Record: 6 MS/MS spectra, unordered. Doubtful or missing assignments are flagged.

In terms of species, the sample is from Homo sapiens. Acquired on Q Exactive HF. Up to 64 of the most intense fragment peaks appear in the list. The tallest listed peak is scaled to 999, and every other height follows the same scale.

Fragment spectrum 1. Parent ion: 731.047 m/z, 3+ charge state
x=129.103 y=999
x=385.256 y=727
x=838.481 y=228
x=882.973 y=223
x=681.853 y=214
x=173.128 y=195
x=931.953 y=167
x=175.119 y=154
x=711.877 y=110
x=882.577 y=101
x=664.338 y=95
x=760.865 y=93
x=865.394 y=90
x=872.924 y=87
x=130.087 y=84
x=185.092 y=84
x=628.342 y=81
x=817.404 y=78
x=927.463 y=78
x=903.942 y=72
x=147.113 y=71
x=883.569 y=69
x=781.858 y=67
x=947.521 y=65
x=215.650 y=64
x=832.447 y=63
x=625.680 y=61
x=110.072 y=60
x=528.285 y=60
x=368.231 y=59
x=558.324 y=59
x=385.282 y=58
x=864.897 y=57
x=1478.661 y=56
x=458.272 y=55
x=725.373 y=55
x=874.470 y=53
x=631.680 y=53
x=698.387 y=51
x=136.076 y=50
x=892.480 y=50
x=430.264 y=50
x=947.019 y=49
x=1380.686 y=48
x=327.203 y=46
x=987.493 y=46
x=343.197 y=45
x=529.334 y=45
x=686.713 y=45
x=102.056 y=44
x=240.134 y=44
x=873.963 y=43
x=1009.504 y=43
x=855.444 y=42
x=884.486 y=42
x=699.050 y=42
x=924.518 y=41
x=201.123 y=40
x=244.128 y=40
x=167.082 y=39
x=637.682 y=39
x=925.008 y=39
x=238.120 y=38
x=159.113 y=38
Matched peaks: none made
Peptide call: unknown

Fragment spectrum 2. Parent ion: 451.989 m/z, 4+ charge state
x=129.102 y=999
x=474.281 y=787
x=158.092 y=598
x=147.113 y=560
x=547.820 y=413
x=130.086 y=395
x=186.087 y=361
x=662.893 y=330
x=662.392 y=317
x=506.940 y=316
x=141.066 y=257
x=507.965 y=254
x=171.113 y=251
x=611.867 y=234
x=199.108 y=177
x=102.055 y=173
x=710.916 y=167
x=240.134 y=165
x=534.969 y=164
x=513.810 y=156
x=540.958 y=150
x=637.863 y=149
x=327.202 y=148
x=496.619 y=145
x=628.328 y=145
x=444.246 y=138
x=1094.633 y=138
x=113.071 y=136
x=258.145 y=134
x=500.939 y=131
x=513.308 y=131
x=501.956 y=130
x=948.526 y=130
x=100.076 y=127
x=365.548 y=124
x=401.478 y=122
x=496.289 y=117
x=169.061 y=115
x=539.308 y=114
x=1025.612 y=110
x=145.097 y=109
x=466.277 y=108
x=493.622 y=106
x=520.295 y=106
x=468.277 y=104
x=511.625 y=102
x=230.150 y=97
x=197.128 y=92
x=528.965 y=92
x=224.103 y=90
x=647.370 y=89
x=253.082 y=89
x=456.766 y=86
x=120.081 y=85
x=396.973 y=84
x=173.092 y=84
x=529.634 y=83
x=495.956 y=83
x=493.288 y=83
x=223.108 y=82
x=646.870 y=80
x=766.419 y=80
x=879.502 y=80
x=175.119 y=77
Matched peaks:
147.113 y1
444.246 y4
628.328 y6
456.766 y8²⁺
1025.612 y9
513.308 y9²⁺
506.940 y13³⁺
186.087 b2
129.102 y1-H2O
130.086 y1-NH3
258.145 y2-H2O
766.419 y7-H2O
1094.633 y10-H3PO4
547.820 y10-H3PO4²⁺
611.867 y11-H3PO4²⁺
662.392 y12-H3PO4²⁺
710.916 y13-H3PO4²⁺
169.061 b2-NH3
158.092 a2
327.202 internal-PTK
102.055 imm E
513.810 y9²⁺ M+1
662.893 y12-H3PO4²⁺ M+1
Peptide call: NATPTKS[+79.9663]IKRPSPAEK (confidence 95%)
Source protein: Echinoderm microtubule-associated protein-like 4 (EML4, Q9HC35)
Protein positions: 165-180
Species: Homo sapiens
Order not shown by the fragments: N1-A2, P4-S7, K9-R10, P11-S12, P13-E15

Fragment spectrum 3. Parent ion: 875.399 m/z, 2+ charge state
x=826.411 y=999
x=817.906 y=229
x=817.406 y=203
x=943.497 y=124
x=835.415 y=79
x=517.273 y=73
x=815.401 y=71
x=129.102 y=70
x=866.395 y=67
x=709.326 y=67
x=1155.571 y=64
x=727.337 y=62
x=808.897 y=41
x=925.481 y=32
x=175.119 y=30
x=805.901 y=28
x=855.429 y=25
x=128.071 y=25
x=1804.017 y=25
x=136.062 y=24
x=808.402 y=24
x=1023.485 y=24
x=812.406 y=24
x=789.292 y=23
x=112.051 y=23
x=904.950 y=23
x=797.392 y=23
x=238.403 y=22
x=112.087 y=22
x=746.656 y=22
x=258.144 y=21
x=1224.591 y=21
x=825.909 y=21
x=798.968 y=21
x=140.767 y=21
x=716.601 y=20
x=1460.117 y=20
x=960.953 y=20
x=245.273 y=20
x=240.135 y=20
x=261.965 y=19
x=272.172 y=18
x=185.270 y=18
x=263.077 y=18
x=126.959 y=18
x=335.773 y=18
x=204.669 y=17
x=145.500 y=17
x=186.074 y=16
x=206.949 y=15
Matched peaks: none made
Peptide call: not identified

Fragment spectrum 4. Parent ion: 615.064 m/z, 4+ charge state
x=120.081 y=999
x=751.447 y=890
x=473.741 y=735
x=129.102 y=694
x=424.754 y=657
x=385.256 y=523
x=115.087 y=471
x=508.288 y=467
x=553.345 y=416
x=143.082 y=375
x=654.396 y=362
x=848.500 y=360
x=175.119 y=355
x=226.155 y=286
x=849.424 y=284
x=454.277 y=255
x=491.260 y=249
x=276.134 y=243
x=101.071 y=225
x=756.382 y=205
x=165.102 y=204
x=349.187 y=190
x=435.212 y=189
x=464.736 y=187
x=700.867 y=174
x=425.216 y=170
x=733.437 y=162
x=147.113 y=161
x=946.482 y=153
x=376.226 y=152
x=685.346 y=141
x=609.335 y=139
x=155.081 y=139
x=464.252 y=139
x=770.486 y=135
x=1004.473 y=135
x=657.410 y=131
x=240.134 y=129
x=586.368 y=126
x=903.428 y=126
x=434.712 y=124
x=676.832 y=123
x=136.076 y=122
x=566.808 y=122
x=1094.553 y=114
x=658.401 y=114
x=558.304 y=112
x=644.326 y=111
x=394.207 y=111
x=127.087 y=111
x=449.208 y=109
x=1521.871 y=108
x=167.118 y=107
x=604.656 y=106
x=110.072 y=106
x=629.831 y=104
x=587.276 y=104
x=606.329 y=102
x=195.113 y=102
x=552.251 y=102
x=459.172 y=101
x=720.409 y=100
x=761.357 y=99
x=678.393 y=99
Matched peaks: none made
Peptide call: unassigned

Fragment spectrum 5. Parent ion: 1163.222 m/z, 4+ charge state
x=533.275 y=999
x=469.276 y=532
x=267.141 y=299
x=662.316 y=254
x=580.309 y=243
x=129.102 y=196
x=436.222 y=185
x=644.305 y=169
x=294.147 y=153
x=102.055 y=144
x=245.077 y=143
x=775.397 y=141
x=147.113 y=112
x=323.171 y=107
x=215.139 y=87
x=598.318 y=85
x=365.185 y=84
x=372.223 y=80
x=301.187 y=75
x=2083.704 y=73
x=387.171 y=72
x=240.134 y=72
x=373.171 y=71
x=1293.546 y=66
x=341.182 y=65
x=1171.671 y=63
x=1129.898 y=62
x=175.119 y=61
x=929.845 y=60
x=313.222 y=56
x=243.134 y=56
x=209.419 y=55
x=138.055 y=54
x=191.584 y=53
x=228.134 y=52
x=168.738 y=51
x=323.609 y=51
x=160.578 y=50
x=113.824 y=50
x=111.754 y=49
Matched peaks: none made
Peptide call: unidentified

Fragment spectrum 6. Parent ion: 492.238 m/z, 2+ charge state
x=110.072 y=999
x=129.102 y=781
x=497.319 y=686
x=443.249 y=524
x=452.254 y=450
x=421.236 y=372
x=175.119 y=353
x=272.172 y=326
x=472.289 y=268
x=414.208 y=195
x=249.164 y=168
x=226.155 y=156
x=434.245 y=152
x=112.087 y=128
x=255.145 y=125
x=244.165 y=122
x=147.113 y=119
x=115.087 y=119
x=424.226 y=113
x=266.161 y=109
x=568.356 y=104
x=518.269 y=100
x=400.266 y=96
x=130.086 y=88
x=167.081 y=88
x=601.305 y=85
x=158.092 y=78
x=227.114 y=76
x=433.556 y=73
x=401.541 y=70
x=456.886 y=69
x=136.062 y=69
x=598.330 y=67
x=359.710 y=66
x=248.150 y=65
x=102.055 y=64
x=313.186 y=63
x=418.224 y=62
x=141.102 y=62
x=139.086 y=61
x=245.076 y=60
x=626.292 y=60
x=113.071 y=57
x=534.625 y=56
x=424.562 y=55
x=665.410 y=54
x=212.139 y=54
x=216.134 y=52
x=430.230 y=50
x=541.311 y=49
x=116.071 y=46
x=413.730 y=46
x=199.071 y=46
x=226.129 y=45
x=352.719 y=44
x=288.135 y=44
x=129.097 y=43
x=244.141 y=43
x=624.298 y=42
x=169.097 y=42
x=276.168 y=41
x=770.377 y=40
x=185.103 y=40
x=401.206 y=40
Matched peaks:
175.119 y1
472.289 y4
244.141 b2
158.092 y1-NH3
541.311 y5-H3PO4
226.129 b2-H2O
227.114 b2-NH3
414.208 b4-H3PO4
443.249 precursor-H3PO4²⁺
112.087 imm R-NH3
Peptide call: RSTS[+79.9663]LPSR (confidence 80%); or RSTSLPS[+79.9663]R (confidence 10%)
The peaks do not settle the modification site.
Source protein: Polyunsaturated fatty acid lipoxygenase ALOX12 (ALOX12, P18054)
Protein positions: 243-250
Species: Homo sapiens